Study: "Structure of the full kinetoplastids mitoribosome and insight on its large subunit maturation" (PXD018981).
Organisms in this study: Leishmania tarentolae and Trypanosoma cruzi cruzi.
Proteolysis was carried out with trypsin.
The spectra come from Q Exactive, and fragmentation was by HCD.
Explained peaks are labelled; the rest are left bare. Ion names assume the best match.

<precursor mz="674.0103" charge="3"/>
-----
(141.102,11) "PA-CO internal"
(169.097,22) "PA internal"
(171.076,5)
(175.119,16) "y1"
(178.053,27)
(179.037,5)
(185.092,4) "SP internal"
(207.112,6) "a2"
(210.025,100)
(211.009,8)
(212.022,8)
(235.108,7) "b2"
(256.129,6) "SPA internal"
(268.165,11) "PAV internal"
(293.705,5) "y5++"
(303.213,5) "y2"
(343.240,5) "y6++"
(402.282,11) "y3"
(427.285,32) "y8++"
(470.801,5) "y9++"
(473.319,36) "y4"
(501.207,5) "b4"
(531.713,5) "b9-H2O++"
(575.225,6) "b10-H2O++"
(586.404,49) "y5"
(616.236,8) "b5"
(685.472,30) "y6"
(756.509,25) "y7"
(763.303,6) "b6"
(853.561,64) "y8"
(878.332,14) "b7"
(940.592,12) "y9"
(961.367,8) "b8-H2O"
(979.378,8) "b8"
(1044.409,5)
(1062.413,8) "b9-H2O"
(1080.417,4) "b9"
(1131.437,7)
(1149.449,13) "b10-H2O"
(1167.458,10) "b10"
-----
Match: YAEHDFDTTSPAVLAVKR (prob. 99%)
PTMs: none
Molecular formula: C90H138N24O29
Calculated mass: 2019.0062 Da
Matched intensity: 73%
Cleavages seen: 15 of 17
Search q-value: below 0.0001
Precursor neutral mass: 2019.009 Da
Residues whose order the peaks leave open: Y1-A2, E3-H4